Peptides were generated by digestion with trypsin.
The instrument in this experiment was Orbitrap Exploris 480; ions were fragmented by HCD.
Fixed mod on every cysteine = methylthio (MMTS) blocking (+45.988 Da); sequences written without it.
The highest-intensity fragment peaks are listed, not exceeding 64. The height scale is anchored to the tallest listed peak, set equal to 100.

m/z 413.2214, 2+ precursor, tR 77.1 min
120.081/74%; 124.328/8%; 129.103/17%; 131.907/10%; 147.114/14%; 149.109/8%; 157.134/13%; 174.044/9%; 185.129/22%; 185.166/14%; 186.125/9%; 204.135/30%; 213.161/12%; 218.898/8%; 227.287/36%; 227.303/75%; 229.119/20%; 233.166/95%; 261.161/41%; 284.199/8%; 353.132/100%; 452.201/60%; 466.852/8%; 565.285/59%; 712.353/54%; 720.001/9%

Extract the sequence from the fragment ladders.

The precursor sits at m/z 413.2214 with charge 2+, so the neutral mass is 824.428 Da.

y ladder (C-terminus first), start = water + proton (19.018):
y1 147.114: +128.096 = K
y2 204.135: +57.021 = G
y3 353.132: +148.997 = C(+45.99)
y4 452.201: +99.069 = V
y5 565.285: +113.084 = L/I
y6 712.353: +147.068 = F
Last y -> MH+ (whole peptide): 113.08 = L/I

Record: peptide IFIVCGK, matched; mass 824.429 Da, calculated. The steps do not tell L from I, so the letters chosen there are not shown by the ladders.

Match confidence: confident
Interpreted peaks: 147.114: y1, 204.135: y2, 353.132: y3, 452.201: y4, 565.285: y5, 712.353: y6, 261.161: b2, 129.103: y1-H2O, 186.125: y2-H2O, 233.166: a2, 185.166: internal-IV-CO, 213.161: internal-IV, 120.081: imm F